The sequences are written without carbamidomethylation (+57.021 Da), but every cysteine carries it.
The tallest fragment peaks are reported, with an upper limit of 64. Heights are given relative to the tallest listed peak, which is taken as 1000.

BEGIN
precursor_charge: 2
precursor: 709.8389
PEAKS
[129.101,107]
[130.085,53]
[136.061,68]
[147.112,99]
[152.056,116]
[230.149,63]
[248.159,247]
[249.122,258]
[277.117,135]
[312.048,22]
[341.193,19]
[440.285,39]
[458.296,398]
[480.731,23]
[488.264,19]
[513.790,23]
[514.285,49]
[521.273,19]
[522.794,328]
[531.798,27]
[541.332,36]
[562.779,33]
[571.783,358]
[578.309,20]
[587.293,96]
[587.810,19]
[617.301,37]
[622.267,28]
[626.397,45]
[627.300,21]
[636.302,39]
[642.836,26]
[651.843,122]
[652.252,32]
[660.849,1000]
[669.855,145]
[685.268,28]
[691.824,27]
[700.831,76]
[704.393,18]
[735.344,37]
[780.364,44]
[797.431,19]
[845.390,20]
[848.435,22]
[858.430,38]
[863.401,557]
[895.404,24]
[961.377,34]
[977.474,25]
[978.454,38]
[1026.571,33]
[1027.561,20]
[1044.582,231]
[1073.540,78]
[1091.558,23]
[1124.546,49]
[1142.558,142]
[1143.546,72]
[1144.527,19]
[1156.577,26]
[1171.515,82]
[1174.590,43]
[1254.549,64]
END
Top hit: FEPSRYT[Phospho]PLTK
Confidence: 99%
Mods: phosphorylation on T7
Calculated monoisotopic mass: 1417.6643 Da
Residues the ladder does not order: P3-R5, P8-L9
Marked peaks: [(129.10, "y1-H2O"), (130.09, "y1-NH3"), (147.11, "y1"), (230.15, "y2-H2O"), (248.16, "y2"), (249.12, "a2"), (277.12, "b2"), (341.19, "internal PSR"), (440.29, "y4-H2O"), (458.30, "y4"), (480.73, "b8-H3PO4++"), (522.79, "y9-H3PO4++"), (541.33, "y5-H3PO4"), (562.78, "y9-H2O++"), (571.78, "y9++"), (617.30, "b5"), (627.30, "y10-H2O++"), (636.30, "y10++"), (660.85, "parent-H3PO4++"), (685.27, "internal PSRYT[Phospho]"), (700.83, "parent-H2O++"), (704.39, "y6-H3PO4"), (780.36, "b6"), (863.40, "b7-H3PO4"), (961.38, "b7"), (1044.58, "y9-H3PO4"), (1073.54, "b9-H3PO4"), (1124.55, "y9-H2O"), (1142.56, "y9"), (1143.55, "y9 M+1"), (1171.52, "b9"), (1174.59, "b10-H3PO4"), (1254.55, "b10-H2O")]

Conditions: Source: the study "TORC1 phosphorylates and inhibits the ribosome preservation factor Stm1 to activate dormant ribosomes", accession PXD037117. Organisms in this study: Saccharomyces cerevisiae and Homo sapiens. Sample conditions: extract: phosphopeptides (Fe(III)-IMAC enrichment). The mass spectrometer used for acquisition was Orbitrap Fusion Lumos.